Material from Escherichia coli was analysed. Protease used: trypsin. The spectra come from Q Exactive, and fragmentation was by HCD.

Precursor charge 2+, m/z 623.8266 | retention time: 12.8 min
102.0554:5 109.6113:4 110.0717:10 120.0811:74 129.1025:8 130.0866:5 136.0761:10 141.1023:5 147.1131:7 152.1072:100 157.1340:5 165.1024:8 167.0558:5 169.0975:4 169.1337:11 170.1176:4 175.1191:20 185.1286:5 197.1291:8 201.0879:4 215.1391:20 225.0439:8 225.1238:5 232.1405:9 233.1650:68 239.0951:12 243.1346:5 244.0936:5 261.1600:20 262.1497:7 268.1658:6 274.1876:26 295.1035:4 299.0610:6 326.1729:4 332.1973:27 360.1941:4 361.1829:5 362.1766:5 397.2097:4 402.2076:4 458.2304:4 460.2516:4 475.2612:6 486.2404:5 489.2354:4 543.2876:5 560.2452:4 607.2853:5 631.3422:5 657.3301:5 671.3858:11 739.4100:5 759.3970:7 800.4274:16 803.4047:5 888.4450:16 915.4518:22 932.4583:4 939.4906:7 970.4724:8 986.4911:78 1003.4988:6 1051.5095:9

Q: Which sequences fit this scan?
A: {"FIADEK(+68.03)NVSR": "confident"}

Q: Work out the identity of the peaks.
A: E immonium 102.0554 | F immonium 120.0811 | IA-CO internal 157.1340 | y1 175.1191 | IA internal 185.1286 | a2 233.1650 | b2 261.1600 | y2 262.1497 | EK(+68.03) internal 326.1729 | b3 332.1973 | y7++ 458.2304 | y4 475.2612 | y5 671.3858 | y6 800.4274 | y7 915.4518 | y8 986.4911

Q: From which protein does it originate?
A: Exu regulon transcriptional regulator (exuR, P0ACL3), residues 37 to 46.

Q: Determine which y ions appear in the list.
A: y1, y2, y4, y5, y6, y7 and y8.

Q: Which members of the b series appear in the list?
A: b2 and b3.